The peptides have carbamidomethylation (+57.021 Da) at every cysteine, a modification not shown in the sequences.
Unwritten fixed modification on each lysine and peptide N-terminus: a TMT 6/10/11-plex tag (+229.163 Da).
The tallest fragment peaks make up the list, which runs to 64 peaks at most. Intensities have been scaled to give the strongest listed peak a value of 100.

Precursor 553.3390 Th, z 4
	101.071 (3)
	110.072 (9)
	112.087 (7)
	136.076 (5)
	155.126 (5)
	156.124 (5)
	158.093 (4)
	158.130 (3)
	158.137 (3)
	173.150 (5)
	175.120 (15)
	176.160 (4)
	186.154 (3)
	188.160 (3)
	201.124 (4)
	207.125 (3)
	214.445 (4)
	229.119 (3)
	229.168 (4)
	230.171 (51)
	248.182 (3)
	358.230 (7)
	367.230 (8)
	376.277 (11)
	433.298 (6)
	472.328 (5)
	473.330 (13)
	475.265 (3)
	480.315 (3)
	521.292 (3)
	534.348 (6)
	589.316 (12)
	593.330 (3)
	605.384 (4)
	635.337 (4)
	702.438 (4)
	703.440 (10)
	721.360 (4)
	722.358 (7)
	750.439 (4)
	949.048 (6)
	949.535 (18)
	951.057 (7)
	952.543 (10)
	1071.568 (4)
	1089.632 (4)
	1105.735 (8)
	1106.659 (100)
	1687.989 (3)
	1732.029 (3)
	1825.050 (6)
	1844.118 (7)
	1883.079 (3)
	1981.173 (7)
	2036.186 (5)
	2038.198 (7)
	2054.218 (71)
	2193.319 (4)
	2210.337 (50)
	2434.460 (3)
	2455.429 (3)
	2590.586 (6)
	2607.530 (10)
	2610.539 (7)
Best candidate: HLQLKEQKNAGTR
Confidence: 90%
Modifications: only the fixed ones; Theoretical neutral mass: 2209.3264 Da; Mass error: +0.2 ppm; Share of listed intensity explained: 25%; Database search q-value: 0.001; From protein: Signal transducer and activator of transcription 1-alpha/beta (STAT1, P42224); Position in protein: 406-418; Species: Homo sapiens; Order taken from the database: Q3-T12
Matched peaks:
101.07	imm. Q
110.07	imm. H
112.09	imm. R-17
158.09	y1-17
175.12	y1
230.17	cleaved tag
367.23	b1
480.32	b2
1844.12	y12
2210.34	precursor

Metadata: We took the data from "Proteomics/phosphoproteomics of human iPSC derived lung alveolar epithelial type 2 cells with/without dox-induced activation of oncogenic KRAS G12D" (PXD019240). Sample species: Homo sapiens. Sample details: strain: iPSC line with NKX2-1 GFP and SFTPC tdTomato reporters; material: iPSC-derived alveolar epithelial type 2 cells; genotype: doxycycline-inducible KRAS G12D in AAVS1; extract: whole proteome; tmt mix: doxycycline vs vehicle. Protease for the digest: trypsin. Spectra were acquired on Q Exactive HF-X. The peak lists were processed by MaxQuant, which moves fragments of known charge to their 1+ m/z.